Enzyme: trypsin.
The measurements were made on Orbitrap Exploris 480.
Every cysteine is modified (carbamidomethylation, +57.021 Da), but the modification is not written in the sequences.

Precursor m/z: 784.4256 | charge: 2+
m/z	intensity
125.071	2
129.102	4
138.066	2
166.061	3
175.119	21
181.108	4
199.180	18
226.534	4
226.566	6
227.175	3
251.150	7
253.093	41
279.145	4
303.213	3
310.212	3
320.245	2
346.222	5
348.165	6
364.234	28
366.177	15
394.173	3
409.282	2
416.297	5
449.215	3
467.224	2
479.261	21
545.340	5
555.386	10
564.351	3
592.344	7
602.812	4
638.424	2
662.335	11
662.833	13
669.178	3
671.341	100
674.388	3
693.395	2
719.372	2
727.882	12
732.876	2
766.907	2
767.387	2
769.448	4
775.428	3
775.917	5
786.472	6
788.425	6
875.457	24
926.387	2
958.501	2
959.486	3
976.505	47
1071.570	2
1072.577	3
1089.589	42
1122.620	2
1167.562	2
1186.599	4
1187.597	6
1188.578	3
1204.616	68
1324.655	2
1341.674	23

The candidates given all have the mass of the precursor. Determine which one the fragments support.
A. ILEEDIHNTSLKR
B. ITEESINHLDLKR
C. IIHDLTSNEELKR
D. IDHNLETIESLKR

C
Matched b and y ions per candidate: 7 for A, 4 for B, 19 for C and 5 for D.

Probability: 0.99
Annotation: 175.12 = y1, 199.18 = a2, 227.18 = b2, 251.15 = internal-IH, 253.09 = internal-HD, 303.21 = y2, 346.22 = b3-H2O, 364.23 = b3, 366.18 = internal-IHD, 416.30 = y3, 467.22 = internal-HDLT, 479.26 = b4, 545.34 = y4, 564.35 = a5, 592.34 = b5, 602.81 = y10 2+, 662.34 = y11-H2O 2+, 662.83 = y11-NH3 2+, 671.34 = y11 2+, 674.39 = y5, 693.40 = b6, 719.37 = y12-NH3 2+, 727.88 = y12 2+, 775.92 = precursor-NH3 2+, 788.43 = y6, 875.46 = y7, 958.50 = y8-H2O, 959.49 = y8-NH3, 976.51 = y8, 1071.57 = y9-H2O, 1089.59 = y9, 1186.60 = y10-H2O, 1187.60 = y10-NH3, 1204.62 = y10, 1324.66 = y11-NH3, 1341.67 = y11